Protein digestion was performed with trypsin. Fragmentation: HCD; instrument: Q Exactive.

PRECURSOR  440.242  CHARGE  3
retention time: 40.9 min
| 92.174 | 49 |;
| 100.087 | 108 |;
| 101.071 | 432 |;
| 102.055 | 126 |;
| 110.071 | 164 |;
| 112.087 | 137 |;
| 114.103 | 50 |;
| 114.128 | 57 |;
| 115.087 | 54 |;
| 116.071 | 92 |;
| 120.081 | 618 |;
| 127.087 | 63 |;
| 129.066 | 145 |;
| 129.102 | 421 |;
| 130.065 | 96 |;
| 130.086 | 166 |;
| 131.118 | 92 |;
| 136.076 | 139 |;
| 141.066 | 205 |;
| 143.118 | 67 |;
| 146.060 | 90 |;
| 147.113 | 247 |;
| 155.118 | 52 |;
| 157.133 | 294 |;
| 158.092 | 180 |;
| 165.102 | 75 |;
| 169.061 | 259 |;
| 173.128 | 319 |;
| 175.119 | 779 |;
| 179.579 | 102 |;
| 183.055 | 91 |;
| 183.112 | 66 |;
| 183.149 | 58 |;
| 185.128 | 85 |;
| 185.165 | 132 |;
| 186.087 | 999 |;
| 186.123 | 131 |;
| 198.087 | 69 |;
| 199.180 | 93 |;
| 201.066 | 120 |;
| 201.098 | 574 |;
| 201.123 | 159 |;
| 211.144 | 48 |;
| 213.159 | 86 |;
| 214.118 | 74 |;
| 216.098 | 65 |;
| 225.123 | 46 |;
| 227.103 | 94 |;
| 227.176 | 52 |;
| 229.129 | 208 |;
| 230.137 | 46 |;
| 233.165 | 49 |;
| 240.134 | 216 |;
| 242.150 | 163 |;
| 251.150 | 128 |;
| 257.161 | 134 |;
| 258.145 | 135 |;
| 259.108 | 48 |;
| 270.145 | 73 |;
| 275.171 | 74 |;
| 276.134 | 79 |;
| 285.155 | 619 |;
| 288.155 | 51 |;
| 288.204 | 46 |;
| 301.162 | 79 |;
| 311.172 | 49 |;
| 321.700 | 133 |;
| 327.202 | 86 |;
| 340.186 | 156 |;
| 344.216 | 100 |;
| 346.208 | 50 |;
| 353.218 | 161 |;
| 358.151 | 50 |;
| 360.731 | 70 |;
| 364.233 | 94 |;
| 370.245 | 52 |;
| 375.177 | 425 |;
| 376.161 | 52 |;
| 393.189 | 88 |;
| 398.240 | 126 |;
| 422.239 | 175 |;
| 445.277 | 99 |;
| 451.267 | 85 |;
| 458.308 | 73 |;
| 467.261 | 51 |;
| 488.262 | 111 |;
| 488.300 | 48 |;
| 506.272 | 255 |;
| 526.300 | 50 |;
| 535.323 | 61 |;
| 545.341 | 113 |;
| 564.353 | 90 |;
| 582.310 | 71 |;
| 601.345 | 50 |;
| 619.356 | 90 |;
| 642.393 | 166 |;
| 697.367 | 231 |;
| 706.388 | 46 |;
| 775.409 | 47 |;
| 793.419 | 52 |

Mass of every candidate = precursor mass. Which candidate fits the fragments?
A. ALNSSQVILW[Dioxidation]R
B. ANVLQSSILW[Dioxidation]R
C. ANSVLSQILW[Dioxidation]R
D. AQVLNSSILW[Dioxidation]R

ANVLQSSILW[Dioxidation]R, labeled B.

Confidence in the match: 0.90
Peak identities: y1 = 175.119, y2 = 393.189, y3 = 506.272, y4 = 619.356, y5 = 706.388, y6 = 793.419, b2 = 186.087, b3 = 285.155, b4 = 398.240, b5 = 526.300, y2-18 = 375.177, y2-17 = 376.161, y3-18 = 488.262, y4-18 = 601.345, y6-18 = 775.409, b2-17 = 169.061, a2 = 158.092, a3 = 257.161, a4 = 370.245, int. SSI-18 = 270.145, int. SSI = 288.155, int. NVL = 327.202, immonium Q = 101.071, immonium R-17 = 112.087